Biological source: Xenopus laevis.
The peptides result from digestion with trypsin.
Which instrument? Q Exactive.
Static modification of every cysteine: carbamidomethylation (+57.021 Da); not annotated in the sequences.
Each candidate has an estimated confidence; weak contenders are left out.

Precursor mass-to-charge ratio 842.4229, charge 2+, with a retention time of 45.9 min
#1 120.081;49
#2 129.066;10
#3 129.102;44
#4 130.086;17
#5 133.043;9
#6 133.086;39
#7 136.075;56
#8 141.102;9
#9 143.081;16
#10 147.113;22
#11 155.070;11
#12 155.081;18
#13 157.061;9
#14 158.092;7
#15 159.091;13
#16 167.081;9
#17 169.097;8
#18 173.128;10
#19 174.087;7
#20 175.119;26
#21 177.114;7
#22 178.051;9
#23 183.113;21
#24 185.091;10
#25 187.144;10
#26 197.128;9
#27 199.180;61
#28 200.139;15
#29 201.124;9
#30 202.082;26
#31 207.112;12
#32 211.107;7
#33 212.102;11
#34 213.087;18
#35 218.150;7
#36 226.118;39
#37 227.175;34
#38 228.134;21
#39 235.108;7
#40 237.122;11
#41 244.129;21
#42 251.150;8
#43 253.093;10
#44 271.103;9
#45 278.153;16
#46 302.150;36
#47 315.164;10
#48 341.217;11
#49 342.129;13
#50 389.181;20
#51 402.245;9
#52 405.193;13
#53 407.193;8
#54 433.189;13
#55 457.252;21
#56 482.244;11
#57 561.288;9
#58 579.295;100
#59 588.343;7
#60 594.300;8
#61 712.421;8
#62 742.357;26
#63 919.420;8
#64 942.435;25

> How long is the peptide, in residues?
Number of residues: 15.

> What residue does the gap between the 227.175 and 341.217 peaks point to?
The residue mass of asparagine (N) is 114.043, which matches the gap of 114.042.

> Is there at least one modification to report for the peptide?
Modifications to report: none.

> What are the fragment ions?
147.11 y1 +K, 278.15 y2 +M, 482.24 y4 +GF, 579.30 y5 +P, 742.36 y6 +Y, 942.44 y8 +AE, 227.18 b2 +LL, 341.22 b3 +N, 129.10 y1-H2O, 130.09 y1-NH3, 199.18 a2, 302.15 PGF internal, 315.16 LNS internal, 433.19 PGFM internal, 120.08 imm. F, 136.08 imm. Y

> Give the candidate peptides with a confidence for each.
LLNSSNIAEYPGFMK
Estimated probability: 0.99
Runners-up: n/a

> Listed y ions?
y1, y2, y4, y5, y6 and y8.

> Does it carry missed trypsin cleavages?
Zero.

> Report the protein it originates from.
CCR4-NOT transcription complex subunit 10-B (cnot10-b, Q6NU53), residues 275 to 289 (not unique: other genes encoding it, 4).

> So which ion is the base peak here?
The peak at m/z 579.295 is the ion y5, which here means the last 5 residues (PGFMK), charge 1+.